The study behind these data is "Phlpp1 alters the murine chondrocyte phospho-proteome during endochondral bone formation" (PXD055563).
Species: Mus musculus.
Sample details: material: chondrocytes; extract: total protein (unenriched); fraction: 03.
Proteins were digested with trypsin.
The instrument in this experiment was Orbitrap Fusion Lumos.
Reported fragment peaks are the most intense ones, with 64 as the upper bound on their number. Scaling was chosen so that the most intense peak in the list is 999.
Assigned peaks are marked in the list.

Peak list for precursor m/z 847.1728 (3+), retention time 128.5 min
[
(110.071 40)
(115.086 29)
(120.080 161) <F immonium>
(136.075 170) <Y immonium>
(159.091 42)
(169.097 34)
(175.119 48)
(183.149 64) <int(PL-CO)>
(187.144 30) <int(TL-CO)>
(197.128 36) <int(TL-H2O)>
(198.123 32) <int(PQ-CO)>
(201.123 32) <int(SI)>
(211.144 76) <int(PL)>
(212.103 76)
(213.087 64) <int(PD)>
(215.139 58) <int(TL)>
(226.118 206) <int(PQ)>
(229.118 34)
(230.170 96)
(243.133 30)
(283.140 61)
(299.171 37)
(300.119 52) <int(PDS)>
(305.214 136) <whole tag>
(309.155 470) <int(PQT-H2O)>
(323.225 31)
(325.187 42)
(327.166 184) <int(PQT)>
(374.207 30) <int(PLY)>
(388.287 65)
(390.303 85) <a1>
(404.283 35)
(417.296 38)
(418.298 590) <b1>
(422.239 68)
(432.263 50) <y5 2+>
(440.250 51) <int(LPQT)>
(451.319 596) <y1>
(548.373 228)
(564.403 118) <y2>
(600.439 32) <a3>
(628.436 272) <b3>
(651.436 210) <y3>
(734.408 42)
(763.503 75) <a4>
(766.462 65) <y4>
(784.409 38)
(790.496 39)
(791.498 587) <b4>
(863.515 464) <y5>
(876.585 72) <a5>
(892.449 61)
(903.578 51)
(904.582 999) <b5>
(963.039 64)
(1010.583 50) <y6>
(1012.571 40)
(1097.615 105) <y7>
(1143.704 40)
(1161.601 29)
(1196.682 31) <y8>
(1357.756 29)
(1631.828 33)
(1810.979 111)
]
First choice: (tmtpro)-LPLYLPQTLVSFPDSIK(tmtpro)
Probability correct: 0.99
Modified residues: a TMTpro tag on the N-terminus and a TMTpro tag on K17 | Molecular formula: C109[13C]14H197N21[15N]4O31 | Monoisotopic mass: 2538.4958 Da | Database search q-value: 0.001 | Protein: Germinal-center associated nuclear protein (Mcm3ap, Q9WUU9) | Residues: 1891-1907 | Organism: Mus musculus | Observed mass: 2538.497 Da